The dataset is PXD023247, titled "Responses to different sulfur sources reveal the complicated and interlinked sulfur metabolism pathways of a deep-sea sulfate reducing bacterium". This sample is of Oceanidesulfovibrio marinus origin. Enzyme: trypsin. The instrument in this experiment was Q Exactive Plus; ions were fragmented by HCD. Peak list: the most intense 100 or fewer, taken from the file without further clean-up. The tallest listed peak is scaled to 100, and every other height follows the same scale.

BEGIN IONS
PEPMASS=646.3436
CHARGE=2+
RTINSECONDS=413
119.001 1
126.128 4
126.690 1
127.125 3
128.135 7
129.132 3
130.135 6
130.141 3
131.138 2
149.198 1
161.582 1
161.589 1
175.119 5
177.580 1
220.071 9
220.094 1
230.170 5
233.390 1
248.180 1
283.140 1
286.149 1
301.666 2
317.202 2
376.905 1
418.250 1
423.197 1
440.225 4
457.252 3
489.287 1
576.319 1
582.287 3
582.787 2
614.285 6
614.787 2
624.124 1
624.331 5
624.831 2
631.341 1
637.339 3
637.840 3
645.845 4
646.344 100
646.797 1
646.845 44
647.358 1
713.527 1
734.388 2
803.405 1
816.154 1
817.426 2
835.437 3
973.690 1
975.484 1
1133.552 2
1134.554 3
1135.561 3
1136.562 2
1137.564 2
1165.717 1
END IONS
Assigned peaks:
| m/z | ion |
|---|---|
| 126.13 | reporter |
| 127.13 | reporter |
| 128.14 | reporter |
| 129.13 | reporter |
| 130.14 | reporter |
| 130.14 | reporter |
| 131.14 | reporter |
| 175.12 | y1 |
| 230.17 | tag ion |
| 283.14 | internal-PGQ |
| 286.15 | y2-NH3 |
| 317.20 | b1 |
| 418.25 | b2 |
| 440.23 | y4-NH3 |
| 457.25 | y4 |
| 489.29 | b3 |
| 576.32 | b4 |
| 637.34 | parent-H2O(2+) |
| 637.84 | parent-H2O(2+)+i |
| 646.34 | parent(2+) |
| 646.85 | parent(2+)+i |
| 734.39 | b6 |
| 803.41 | y8 |
| 817.43 | b7-H2O |
| 835.44 | b7 |
| 975.48 | y10 |
Peptide call: [TMT6plex]-STASASTPGQR [very high]
Modified residues: a TMT 6/10/11-plex tag on the N-terminus
Formula: C49[13C]4H91N16[15N]O20
Theoretical neutral mass: 1290.6731 Da
Mass error: -0.3 ppm
Backbone bonds with an ion: 7 of 10
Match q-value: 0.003
Cleavage: one end was not made by the enzyme
Order not fixed by the main ion series: A5-S6, P8-Q10